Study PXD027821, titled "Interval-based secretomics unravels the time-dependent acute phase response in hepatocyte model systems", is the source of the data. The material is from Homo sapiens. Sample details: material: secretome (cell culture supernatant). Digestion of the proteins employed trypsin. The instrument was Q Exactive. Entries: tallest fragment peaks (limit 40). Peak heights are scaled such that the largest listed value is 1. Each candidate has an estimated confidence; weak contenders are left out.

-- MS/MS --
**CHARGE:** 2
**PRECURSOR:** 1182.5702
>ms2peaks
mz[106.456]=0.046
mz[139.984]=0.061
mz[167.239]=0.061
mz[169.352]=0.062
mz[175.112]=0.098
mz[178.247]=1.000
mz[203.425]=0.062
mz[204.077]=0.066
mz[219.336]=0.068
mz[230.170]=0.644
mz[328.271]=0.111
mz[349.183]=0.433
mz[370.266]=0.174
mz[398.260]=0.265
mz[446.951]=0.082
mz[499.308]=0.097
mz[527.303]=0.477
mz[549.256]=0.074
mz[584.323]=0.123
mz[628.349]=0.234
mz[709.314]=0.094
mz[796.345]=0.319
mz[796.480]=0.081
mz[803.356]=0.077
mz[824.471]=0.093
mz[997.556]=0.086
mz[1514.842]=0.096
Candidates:
1. (+229.16)-PAETPVATSPTATDSTSGDSSR (0.90)
Mods: a TMT 6/10/11-plex tag on the N-terminus
Precursor error: -1.4 ppm
Explained intensity: 57%
Bond coverage: 7 of 21
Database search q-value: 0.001
Species: Homo sapiens
Observed mass: 2363.126 Da
Fragment assignments:
m/z 349.183: y(3)
m/z 709.314: y(7)
m/z 796.345: y(8)
m/z 398.260: b(2)
m/z 527.303: b(3)
m/z 628.349: b(4)
m/z 824.471: b(6)
m/z 370.266: a(2)
m/z 499.308: a(3)
m/z 796.480: a(6)
m/z 230.170: intact tag